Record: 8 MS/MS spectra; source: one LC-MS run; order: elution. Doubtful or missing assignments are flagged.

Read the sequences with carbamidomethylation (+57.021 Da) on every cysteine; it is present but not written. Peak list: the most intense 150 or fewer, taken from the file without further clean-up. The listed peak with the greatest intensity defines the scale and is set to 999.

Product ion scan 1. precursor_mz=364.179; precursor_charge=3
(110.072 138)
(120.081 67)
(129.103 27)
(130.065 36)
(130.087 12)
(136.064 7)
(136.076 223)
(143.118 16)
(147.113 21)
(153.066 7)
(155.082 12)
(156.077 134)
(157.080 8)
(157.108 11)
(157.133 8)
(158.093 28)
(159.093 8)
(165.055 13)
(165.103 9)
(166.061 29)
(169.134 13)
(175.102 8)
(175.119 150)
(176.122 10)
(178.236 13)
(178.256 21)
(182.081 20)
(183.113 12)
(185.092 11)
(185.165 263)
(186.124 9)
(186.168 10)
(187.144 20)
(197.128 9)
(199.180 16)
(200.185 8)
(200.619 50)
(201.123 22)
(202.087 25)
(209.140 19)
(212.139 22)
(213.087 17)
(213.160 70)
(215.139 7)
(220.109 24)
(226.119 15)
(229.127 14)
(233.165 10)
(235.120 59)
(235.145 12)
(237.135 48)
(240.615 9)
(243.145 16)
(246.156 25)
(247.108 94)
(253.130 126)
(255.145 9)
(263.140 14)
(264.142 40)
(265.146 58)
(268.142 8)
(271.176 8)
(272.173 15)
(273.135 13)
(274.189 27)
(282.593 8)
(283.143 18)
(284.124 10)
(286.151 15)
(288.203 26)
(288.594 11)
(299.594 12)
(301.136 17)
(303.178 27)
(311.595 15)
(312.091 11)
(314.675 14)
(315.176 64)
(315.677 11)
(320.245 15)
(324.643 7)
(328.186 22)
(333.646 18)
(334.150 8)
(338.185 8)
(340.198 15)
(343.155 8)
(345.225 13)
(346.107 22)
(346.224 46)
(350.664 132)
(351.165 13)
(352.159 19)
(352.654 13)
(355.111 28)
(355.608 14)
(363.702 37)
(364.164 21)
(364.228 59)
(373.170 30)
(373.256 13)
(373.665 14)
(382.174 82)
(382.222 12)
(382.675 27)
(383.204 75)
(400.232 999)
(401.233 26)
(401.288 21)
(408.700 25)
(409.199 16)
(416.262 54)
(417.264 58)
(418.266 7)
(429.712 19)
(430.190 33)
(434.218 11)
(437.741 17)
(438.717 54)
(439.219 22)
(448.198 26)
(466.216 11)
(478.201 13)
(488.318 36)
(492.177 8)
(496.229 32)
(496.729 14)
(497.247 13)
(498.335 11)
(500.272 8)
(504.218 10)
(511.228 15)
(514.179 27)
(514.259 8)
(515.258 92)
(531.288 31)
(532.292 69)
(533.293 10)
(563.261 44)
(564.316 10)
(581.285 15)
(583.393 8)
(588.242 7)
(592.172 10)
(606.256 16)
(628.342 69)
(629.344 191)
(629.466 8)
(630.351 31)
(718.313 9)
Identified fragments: none made
Match: unassigned

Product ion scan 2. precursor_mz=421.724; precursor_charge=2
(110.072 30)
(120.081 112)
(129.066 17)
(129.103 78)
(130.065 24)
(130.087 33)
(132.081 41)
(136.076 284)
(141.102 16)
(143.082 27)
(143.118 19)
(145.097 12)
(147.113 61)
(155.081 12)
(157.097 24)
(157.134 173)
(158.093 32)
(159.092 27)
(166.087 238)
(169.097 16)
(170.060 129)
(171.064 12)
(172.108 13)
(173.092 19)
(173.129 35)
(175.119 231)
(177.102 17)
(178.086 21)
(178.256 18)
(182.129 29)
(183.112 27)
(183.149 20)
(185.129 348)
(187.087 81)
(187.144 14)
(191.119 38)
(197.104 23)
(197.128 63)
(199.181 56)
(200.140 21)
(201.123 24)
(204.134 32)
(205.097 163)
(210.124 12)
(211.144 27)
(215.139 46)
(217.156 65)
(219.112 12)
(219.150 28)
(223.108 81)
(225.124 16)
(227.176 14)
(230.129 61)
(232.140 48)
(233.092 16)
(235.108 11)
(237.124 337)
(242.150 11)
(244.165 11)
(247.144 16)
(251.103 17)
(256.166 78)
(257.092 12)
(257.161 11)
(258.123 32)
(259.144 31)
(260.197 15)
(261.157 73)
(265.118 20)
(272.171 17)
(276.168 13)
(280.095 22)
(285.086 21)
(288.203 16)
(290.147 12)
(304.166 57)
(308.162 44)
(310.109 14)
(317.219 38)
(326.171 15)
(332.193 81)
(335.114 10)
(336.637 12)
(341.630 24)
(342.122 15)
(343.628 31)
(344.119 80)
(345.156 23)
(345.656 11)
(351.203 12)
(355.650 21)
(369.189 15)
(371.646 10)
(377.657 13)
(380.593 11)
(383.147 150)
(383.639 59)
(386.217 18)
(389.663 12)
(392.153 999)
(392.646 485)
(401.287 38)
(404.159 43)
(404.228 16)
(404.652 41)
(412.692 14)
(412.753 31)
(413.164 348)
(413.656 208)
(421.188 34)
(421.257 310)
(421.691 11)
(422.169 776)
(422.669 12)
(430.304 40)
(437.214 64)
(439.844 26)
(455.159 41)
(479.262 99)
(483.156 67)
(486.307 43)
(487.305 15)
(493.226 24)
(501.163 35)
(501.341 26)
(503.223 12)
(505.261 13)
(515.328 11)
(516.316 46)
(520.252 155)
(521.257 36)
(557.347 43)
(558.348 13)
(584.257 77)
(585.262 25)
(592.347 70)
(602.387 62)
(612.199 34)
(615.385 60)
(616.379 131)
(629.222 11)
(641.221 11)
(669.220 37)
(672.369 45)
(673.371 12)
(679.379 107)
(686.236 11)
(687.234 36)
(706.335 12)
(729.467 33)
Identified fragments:
147.113,y1 +K
204.134,y2 +G
261.157,y3 +G
332.193,y4 +A
479.262,y5 +F
592.347,y6 +L
679.379,y7 +S
251.103,b2 +YS
129.103,y1-H2O
130.087,y1-NH3
233.092,b2-H2O
223.108,a2
120.081,imm(F)
136.076,imm(Y)
Match: YSLFAGGK, 90%

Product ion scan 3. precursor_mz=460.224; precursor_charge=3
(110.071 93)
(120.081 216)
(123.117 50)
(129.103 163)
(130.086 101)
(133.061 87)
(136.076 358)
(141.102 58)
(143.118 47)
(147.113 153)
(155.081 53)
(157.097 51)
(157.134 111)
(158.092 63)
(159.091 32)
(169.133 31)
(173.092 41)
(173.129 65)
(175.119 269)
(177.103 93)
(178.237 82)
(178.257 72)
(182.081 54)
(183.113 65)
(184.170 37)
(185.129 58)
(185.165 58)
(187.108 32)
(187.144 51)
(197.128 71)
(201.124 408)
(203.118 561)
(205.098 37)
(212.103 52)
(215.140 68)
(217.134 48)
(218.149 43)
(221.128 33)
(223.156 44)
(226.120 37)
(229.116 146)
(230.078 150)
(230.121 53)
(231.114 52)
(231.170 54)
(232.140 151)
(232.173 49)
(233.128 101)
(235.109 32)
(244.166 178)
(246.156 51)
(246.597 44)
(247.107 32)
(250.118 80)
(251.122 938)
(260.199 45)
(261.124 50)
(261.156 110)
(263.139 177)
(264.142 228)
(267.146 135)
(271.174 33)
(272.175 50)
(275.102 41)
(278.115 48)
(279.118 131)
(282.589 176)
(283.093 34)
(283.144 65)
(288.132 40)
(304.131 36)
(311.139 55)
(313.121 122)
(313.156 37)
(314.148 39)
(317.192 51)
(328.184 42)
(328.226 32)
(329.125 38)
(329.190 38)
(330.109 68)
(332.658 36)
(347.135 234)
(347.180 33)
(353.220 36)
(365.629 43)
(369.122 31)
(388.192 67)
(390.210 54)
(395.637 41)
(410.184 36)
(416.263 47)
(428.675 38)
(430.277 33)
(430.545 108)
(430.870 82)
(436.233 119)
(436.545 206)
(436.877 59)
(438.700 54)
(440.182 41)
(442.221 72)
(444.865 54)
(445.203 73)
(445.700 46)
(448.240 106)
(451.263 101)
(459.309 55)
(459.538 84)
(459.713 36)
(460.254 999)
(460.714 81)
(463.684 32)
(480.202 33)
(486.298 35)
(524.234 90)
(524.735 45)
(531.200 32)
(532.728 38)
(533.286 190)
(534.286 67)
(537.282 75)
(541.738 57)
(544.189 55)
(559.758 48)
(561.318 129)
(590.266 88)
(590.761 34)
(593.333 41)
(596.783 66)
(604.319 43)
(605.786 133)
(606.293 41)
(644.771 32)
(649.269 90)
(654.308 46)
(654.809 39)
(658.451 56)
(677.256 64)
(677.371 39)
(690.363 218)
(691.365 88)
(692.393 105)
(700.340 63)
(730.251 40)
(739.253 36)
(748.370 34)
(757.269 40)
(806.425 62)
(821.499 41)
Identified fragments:
147.113,y1 +K
261.156,y2 +N
757.269,y6
428.675,y7++ +V
605.786,y11++
654.308,y12++ +P
436.545,y12+++
226.120,b3 +APG
129.103,y1-H2O
130.086,y1-NH3
739.253,y6-H2O
596.783,y11-H2O++
141.102,a2
436.877,y12+++ isotope
606.293,y11++ isotope
654.809,y12++ isotope
Match: APGVVVVDDLDNK with a calcium ion in place of two protons (+37.947 Da) (unlocalised), 40%

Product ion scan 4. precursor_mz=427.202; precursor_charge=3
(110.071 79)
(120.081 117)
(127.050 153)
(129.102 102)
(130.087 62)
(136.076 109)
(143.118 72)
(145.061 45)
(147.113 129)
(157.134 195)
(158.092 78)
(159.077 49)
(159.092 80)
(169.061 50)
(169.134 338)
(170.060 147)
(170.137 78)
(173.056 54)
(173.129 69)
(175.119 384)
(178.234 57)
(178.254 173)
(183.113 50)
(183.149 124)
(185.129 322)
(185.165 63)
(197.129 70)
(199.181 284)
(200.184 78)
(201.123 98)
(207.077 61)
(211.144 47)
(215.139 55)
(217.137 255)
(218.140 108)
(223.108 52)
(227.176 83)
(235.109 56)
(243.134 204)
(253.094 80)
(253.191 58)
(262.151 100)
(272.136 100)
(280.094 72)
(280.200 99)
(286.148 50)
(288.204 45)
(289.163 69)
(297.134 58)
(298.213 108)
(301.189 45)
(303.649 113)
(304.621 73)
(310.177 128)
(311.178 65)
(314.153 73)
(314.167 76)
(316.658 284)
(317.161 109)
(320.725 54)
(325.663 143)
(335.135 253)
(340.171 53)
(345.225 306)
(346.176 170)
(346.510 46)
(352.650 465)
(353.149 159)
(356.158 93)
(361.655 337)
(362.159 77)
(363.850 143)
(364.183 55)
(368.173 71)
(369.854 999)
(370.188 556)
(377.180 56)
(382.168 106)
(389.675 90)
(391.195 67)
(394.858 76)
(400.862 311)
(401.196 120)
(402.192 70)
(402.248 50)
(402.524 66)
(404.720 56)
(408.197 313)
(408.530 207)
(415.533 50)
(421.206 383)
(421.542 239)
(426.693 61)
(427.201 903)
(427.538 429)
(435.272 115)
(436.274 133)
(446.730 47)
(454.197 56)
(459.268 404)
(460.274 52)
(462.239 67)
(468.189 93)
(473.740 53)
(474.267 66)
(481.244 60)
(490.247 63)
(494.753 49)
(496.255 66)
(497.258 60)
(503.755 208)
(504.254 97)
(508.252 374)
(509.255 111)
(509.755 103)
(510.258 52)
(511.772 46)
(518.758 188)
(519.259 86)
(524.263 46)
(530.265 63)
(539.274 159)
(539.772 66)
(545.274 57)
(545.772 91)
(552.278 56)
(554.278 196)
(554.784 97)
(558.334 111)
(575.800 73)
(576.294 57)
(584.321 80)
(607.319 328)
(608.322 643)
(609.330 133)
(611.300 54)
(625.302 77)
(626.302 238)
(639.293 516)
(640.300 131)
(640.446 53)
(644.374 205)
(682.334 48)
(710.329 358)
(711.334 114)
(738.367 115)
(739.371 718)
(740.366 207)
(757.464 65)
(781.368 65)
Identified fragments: none made
Match: none found

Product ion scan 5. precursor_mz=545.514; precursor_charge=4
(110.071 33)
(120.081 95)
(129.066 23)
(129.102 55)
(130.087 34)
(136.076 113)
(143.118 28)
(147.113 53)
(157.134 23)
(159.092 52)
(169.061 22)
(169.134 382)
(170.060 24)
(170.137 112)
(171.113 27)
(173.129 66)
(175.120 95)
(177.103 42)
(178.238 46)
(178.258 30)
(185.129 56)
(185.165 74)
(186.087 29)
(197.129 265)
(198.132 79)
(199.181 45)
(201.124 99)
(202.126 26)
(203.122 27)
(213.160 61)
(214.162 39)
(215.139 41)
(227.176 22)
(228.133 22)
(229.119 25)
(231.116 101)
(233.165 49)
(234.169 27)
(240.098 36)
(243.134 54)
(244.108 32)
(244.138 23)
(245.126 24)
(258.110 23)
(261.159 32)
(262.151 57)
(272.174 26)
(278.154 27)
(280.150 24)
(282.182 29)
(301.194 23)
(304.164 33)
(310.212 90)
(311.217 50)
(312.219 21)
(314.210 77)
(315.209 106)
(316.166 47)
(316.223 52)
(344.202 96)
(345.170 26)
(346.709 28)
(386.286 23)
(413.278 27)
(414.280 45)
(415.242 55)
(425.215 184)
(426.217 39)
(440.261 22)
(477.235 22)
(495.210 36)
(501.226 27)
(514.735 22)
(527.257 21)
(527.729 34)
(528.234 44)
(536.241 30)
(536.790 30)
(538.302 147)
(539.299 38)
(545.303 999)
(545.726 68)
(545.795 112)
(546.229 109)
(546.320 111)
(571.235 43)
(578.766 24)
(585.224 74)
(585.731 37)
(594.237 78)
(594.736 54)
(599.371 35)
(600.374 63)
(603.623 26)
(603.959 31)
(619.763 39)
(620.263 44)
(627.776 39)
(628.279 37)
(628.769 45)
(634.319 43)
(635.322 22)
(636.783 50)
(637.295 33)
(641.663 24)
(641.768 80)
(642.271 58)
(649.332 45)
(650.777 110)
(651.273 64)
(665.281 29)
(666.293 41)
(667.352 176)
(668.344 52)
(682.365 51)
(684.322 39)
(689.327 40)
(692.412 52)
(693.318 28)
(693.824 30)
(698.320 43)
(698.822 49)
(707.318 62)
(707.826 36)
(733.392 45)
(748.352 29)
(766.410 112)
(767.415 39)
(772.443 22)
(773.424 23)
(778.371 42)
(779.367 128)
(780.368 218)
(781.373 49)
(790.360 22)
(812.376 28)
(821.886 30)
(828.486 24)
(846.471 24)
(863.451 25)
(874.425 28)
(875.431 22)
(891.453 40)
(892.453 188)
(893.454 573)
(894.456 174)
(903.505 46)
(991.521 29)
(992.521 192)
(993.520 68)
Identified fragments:
175.120,y1 +R
262.151,y2 +S
425.215,y3 +Y
538.302,y4 +L
667.352,y5 +E
766.410,y6 +V
603.623,y15+++
258.110,b2 +EQ
684.322,b6
594.237,b10++
650.777,b11++ +L
707.318,b12++ +I
245.126,y2-NH3
649.332,y5-H2O
240.098,b2-H2O
585.224,b10-H2O++
641.768,b11-H2O++
698.320,b12-H2O++
812.376,b14-H2O++
110.071,imm(H)
136.076,imm(Y)
426.217,y3 isotope
585.731,b10-H2O++ isotope
594.736,b10++ isotope
603.959,y15+++ isotope
642.271,b11-H2O++ isotope
651.273,b11++ isotope
698.822,b12-H2O++ isotope
707.826,b12++ isotope
767.415,y6 isotope
Match: EQIDTPAQEHLIVELYSR, carrying a calcium ion in place of two protons (+37.947 Da) at an undetermined site, 90%

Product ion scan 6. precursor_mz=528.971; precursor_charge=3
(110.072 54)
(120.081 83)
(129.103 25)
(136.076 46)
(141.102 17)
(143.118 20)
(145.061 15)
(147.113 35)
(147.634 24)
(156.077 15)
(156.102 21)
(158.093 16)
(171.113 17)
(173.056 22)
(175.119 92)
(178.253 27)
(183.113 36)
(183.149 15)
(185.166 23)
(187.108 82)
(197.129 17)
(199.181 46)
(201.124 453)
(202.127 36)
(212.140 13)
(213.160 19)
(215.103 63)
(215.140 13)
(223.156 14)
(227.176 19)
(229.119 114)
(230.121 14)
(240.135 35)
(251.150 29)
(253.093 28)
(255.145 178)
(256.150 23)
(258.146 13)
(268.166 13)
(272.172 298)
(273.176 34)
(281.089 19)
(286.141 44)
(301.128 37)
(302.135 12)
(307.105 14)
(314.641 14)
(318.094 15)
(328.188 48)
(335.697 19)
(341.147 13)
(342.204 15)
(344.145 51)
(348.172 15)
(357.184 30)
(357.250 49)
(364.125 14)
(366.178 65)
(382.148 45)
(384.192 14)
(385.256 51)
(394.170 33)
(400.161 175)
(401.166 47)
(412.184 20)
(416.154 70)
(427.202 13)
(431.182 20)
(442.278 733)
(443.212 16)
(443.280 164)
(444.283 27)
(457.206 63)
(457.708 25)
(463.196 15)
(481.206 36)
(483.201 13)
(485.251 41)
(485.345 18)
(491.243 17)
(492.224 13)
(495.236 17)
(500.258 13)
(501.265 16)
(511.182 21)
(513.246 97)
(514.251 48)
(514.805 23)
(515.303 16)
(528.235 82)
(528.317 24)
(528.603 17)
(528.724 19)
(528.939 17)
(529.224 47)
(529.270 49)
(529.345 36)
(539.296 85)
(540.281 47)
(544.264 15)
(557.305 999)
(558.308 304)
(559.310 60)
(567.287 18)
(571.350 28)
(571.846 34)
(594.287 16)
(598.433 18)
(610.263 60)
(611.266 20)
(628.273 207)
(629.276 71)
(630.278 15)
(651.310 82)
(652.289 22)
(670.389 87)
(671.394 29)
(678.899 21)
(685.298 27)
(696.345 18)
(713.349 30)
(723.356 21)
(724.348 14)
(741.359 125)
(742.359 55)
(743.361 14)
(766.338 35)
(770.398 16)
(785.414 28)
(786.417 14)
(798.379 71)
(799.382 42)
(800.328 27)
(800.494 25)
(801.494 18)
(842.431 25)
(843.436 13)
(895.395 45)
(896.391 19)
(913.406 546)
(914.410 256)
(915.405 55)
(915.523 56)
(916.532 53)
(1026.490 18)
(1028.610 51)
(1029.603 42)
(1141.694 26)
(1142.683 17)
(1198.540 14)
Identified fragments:
147.113,y1 +K
357.250,y3 +PI
485.345,y4 +K
598.433,y5 +I
800.494,y7 +SD
915.523,y8 +D
1028.610,y9 +L
514.805,y9++
1141.694,y10 +L
571.350,y10++
229.119,b2 +DI
344.145,b3 +D
443.212,b4 +V
129.103,y1-H2O
201.124,a2
202.127,a2 isotope
230.121,b2 isotope
515.303,y9++ isotope
571.846,y10++ isotope
801.494,y7 isotope
916.532,y8 isotope
Match: DIDVLLDSDIKPIK selected as M+1, 90%

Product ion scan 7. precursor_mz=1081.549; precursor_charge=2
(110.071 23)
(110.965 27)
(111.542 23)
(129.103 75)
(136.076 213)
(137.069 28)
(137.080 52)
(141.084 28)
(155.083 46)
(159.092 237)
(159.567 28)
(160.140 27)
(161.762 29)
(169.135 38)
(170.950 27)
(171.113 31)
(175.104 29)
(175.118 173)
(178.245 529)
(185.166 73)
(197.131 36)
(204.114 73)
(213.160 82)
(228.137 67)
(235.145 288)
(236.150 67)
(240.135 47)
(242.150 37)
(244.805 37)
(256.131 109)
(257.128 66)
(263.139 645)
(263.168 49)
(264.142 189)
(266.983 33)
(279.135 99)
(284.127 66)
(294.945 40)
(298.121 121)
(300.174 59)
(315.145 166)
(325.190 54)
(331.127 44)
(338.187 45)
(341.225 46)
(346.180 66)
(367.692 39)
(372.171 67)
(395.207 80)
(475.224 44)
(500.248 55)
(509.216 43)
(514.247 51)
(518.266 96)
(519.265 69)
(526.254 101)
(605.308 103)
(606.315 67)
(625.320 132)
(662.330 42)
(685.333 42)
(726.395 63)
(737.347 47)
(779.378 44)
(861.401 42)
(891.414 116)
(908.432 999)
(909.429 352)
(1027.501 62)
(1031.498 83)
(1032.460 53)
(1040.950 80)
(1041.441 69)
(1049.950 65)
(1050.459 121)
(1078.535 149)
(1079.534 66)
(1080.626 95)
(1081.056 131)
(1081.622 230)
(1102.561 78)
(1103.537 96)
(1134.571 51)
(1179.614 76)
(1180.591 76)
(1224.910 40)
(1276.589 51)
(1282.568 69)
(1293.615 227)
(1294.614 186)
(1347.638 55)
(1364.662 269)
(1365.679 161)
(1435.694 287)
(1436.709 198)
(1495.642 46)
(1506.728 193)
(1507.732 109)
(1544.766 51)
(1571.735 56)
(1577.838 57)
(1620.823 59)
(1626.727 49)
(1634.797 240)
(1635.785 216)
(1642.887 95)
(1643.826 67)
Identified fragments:
175.118,y1 +R
338.187,y2 +Y
395.207,y3 +G
526.254,y4 +M
625.320,y5 +V
908.432,y8 +PGE
1078.535,y10 +GI
1293.615,y12 +NT
1364.662,y13 +A
1435.694,y14 +A
1506.728,y15 +A
1634.797,y17 +GA
1031.498,y20++ +IWQ
213.160,b2 +VI
726.395,b7
509.216,y4-NH3
891.414,y8-NH3
1276.589,y12-NH3
1347.638,y13-NH3
185.166,a2
155.083,int. PG
171.113,int. GI
284.127,int. PGE
300.174,int. IW
315.145,int. WQ
136.076,imm(Y)
159.092,imm(W)
137.080,imm(Y) isotope
909.429,y8 isotope
1079.534,y10 isotope
1294.614,y12 isotope
1436.709,y14 isotope
1507.732,y15 isotope
Match: VIWQGAAAANTGIPGEVMGYR selected as M+1, 99%

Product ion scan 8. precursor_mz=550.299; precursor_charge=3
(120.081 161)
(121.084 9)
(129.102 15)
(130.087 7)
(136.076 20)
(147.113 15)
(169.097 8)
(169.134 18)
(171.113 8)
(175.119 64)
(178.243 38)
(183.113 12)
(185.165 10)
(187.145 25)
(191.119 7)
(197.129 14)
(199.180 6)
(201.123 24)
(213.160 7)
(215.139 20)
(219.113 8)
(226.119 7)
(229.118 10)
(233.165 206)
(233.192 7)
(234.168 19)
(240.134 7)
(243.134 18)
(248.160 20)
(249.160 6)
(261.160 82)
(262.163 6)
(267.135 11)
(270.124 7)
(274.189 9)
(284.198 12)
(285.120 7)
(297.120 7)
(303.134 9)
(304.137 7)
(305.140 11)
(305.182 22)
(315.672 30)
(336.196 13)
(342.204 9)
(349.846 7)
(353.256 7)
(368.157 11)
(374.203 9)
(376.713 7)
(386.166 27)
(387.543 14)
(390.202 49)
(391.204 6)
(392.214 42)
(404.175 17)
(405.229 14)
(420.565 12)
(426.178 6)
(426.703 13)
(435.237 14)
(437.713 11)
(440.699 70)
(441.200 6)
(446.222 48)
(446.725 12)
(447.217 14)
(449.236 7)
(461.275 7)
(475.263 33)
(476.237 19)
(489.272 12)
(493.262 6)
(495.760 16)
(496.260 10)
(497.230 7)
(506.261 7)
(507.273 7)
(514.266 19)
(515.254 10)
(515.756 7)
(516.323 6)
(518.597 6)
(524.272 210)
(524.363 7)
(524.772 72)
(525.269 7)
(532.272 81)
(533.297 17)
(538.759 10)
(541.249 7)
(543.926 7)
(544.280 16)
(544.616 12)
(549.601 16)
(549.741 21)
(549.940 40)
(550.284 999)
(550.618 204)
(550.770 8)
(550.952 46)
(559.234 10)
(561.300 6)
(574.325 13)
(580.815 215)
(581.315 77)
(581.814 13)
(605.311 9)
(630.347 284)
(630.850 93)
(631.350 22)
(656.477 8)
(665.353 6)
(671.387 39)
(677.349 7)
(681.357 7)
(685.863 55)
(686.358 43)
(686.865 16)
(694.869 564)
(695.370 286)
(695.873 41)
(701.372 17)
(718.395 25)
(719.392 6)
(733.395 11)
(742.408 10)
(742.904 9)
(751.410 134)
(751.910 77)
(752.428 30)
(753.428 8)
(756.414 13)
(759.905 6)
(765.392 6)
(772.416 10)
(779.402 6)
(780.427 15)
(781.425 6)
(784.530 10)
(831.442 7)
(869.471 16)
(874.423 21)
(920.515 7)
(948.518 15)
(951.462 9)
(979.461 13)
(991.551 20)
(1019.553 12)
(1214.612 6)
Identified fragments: none made
Match: unassigned

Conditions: Derived from Moorella thermoacetica ATCC 39073. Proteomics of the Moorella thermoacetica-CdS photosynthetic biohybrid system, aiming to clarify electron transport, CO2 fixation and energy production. Recorded for this sample: strain: ATCC 39073. Digest: trypsin. How were the spectra acquired? On Orbitrap Fusion Lumos, using HCD.